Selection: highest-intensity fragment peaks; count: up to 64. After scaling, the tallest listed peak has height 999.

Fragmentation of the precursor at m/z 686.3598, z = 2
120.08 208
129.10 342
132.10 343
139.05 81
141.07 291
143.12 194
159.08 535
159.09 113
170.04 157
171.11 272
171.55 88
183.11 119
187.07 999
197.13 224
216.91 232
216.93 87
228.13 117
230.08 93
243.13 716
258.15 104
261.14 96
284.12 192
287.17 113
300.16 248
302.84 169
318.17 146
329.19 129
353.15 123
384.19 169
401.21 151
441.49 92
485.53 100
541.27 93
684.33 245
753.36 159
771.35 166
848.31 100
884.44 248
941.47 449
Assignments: y1+ +L (132.10) | y2+ +E (261.14) | y3+ +G (318.17) | b3+ +KAS (287.17) | b4+ +N (401.21) | b7+ +PAD (684.33) | b8+ +S (771.35) | b9+ +L (884.44) | b10+ +G (941.47) | y2-H2O+ (243.13) | y3-H2O+ (300.16) | b2-NH3+ (183.11) | b4-NH3+ (384.19) | b8-H2O+ (753.36) | GLG internal (228.13) | SLG internal (258.15) | PAD internal (284.12)
Possible peptides:
1. KASNPADSLGLGEL, 99%
Molecular formula: C58H98N16O22
Monoisotopic mass: 1370.7042 Da
Neutral mass: 1370.705 Da
Specificity: one end was not made by the enzyme

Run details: The sample: material: conidial surface peptides (trypsin shaving); medium: potato dextrose agar. Cleavage enzyme: trypsin. The instrument in this experiment was Q Exactive HF.